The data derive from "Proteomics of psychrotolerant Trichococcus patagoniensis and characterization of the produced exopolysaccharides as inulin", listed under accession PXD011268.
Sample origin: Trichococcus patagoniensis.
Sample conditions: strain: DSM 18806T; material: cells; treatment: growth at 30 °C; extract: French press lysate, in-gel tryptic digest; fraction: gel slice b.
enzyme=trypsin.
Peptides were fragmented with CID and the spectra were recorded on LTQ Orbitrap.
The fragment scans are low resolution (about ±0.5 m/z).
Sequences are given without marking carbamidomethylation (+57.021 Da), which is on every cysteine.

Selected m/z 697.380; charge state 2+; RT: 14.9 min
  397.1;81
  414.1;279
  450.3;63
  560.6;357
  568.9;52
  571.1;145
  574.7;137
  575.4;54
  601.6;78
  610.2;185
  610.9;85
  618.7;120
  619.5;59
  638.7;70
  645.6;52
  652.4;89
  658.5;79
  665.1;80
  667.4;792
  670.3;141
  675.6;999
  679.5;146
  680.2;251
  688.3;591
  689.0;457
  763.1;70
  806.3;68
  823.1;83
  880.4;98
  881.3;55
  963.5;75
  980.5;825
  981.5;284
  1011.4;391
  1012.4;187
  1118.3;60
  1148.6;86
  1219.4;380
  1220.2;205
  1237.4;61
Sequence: TGVRPNVVGMHAR, 99%
Matched intensity: 52%; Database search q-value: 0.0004; Protein: Aldehyde-alcohol dehydrogenase (C8U37_1337, A0A2T5I843); Organism: Trichococcus patagoniensis; Order not fixed by the main ion series: T1-G2, P5-V7
Annotation:
- 571.1: y5
- 670.3: y6 +V
- 980.5: y9 +PNV
- 568.9: y10^2 +R
- 618.7: y11^2 +V
- 414.1: b4
- 823.1: b8
- 880.4: b9 +G
- 1011.4: b10 +M
- 1148.6: b11 +H
- 574.7: b11^2
- 1219.4: b12 +A
- 610.2: b12^2
- 963.5: y9-17
- 1118.3: y10-18
- 397.1: b4-17
- 806.3: b8-17
- 688.3: precursor-18^2
- 881.3: b9+i
- 981.5: y9+i
- 1012.4: b10+i